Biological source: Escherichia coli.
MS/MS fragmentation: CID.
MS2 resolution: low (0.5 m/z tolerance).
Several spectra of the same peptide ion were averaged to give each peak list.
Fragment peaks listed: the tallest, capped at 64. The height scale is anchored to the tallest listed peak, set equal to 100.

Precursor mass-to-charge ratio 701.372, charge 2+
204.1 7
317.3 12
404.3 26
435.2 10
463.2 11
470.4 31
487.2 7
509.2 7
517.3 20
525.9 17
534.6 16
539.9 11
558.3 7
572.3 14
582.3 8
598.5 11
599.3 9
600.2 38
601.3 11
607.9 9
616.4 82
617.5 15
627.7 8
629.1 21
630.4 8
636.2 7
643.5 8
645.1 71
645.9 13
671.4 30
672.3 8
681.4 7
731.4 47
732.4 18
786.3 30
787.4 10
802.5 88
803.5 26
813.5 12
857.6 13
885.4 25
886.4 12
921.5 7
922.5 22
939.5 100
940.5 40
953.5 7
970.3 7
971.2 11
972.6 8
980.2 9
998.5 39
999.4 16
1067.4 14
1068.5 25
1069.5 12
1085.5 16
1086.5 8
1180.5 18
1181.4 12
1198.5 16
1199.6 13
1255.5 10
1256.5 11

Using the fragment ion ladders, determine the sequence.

The precursor appears at m/z 701.372 with charge 2+; its neutral mass is 1400.729 Da.

Take water plus a proton (19.018) as the start and read the y series from the C-terminus:
y2 204.1: +185.1 = a gap that may be A + N, or G + K/Q (this step gives no order)
y3 317.3: +113.2 = L/I
y4 404.3: +87.0 = S
y5 517.3: +113.0 = L/I
y6 616.4: +99.1 = V
y7 731.4: +115.0 = D
y8 802.5: +71.1 = A
y9 939.5: +137.0 = H
y10 1068.5: +129.0 = E
Interval from the last y ion to the full peptide (MH+): 333.2 = a gap that may be F + W, or M(+15.99) + W (this step gives no order)

From the N-terminus, the b series, with one proton (1.007) as its origin:
b(n) 463.2: +462.2 = an unread stretch
b(n) 600.2: +137.0 = H
b(n) 671.4: +71.2 = A
b(n) 786.3: +114.9 = D
b(n) 885.4: +99.1 = V
b(n) 998.5: +113.1 = L/I
b(n) 1085.5: +87.0 = S
b(n) 1198.5: +113.0 = L/I
b(n) 1255.5: +57.0 = G
Difference between MH+ less water and the last b ion: 128.2 = K/Q

These singly charged ions give only part of the sequence: <gap 333.2>EHADVLSLG(K/Q). Read L as L or I.

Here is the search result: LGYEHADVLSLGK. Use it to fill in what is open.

- LGY: calculated 333.169, observed 333.2
Total: 1400.730 Da calculated, 1400.729 Da from the precursor.

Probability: 0.99
Fragment ions:
- y2, 204.1
- y3, 317.3
- y4, 404.3
- a4, 435.2
- b4, 463.2
- y9²⁺, 470.4
- y5, 517.3
- a5, 572.3
- b5-H2O, 582.3
- b5, 600.2
- b5 iso1, 601.3
- y6, 616.4
- y6 iso1, 617.5
- y12²⁺, 645.1
- b6, 671.4
- b6 iso1, 672.3
- y7, 731.4
- y7 iso1, 732.4
- b7, 786.3
- b7 iso1, 787.4
- y8, 802.5
- y8 iso1, 803.5
- b8, 885.4
- b8 iso1, 886.4
- y9-H2O, 921.5
- y9-NH3, 922.5
- y9, 939.5
- y9 iso1, 940.5
- b9, 998.5
- b9 iso1, 999.4
- b10-H2O, 1067.4
- y10, 1068.5
- y10 iso1, 1069.5
- b10, 1085.5
- b10 iso1, 1086.5
- b11-H2O, 1180.5
- b11-H2O iso1, 1181.4
- b11, 1198.5
- b11 iso1, 1199.6
- b12, 1255.5